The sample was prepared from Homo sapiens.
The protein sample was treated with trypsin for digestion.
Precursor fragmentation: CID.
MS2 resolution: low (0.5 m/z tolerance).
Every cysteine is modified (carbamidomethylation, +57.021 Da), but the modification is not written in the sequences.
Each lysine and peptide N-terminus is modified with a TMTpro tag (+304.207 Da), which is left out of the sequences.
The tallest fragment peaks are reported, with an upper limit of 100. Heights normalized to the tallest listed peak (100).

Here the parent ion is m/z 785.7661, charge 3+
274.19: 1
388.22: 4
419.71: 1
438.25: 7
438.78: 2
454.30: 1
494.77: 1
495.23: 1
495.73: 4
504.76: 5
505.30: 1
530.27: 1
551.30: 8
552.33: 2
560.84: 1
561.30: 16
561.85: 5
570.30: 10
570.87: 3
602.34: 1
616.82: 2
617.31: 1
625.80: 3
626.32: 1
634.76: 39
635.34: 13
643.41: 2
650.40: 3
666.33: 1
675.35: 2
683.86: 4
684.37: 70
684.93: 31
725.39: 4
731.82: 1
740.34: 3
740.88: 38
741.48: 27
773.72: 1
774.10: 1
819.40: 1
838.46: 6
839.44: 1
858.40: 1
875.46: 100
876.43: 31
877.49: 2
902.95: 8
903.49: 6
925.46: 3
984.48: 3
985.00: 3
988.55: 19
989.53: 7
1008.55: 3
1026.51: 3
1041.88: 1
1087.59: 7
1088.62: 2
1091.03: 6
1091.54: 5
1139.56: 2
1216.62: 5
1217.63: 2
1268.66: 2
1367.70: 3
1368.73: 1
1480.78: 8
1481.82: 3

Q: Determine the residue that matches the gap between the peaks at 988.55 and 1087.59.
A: The gap equals 99.04 and corresponds to valine (V), which has a residue mass of 99.07.

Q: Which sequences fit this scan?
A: GFSELSTLEVLPQVYNVR, high, 99%

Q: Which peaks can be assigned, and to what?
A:
y2	274.19
y3	388.22
y7²⁺	438.25
y4	551.30
y4 isotope	552.33
b8-H2O²⁺	561.30
b8²⁺	570.30
b9-H2O²⁺	625.80
b9²⁺	634.76
y5	650.40
b10²⁺	684.37
b4	725.39
b11²⁺	740.88
b5	838.46
b5 isotope	839.44
y7	875.46
y7 isotope	876.43
b14²⁺	902.95
b6	925.46
b15²⁺	984.48
y8	988.55
y8 isotope	989.53
b7-H2O	1008.55
b7	1026.51
y9	1087.59
y9 isotope	1088.62
b17²⁺	1091.03
b8	1139.56
y10	1216.62
y10 isotope	1217.63
b9	1268.66
b10	1367.70
b10 isotope	1368.73
b11	1480.78
b11 isotope	1481.82

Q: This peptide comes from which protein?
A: tRNA (adenine(58)-N(1))-methyltransferase catalytic subunit TRMT61A (TRMT61A, Q96FX7), residues 224 to 241.

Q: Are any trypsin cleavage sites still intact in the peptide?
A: Missed cleavages: none.